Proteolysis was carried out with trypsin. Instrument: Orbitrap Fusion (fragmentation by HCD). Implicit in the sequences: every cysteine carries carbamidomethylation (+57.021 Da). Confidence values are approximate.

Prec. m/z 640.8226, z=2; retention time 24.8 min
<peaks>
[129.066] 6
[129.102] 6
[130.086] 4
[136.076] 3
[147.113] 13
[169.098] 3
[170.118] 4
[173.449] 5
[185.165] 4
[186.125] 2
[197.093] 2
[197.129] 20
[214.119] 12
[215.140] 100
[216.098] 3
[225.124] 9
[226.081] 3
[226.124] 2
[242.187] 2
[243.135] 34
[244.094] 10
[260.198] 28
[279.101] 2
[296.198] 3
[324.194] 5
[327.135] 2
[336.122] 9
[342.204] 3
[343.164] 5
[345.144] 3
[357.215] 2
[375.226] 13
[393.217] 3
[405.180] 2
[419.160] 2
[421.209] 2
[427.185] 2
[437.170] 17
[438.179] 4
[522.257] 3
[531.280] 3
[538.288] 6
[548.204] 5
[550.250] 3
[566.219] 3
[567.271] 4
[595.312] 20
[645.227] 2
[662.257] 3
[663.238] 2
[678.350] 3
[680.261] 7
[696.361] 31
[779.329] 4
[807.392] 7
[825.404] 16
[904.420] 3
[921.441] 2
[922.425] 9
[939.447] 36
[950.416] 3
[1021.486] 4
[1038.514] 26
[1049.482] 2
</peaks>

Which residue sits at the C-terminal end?
It is lysine (K).

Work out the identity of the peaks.
129.102 y1-H2O; 130.086 y1-NH3; 136.076 Imm-Y; 147.113 y1; 186.125 internal-VN-CO; 214.119 internal-VN; 215.140 a2; 216.098 internal-NE-CO; 225.124 b2-H2O; 226.081 internal-NE-H2O; 242.187 y2-H2O; 243.135 b2; 244.094 internal-NE; 260.198 y2; 279.101 internal-YD; 324.194 b3-H2O; 327.135 internal-NET-H2O; 336.122 internal-GYD; 342.204 b3; 343.164 internal-VNE; 345.144 internal-NET; 357.215 y3-H2O; 375.226 y3; 437.170 internal-TGYD; 538.288 y4; 595.312 y5; 678.350 y6-H2O; 696.361 y6; 807.392 y7-H2O; 825.404 y7; 921.441 y8-H2O; 922.425 y8-NH3; 939.447 y8; 1021.486 y9-NH3; 1038.514 y9

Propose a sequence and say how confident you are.
EIVNETGYDIK
Probability: 99%
Other possibilities: none

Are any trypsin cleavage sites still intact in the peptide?
Missed sites: 0.

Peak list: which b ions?
b2 and b3.

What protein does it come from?
UDP-4-keto-6-deoxy-N-acetylglucosamine 4-aminotransferase (pseC, D5RFF7), residues 141 to 151.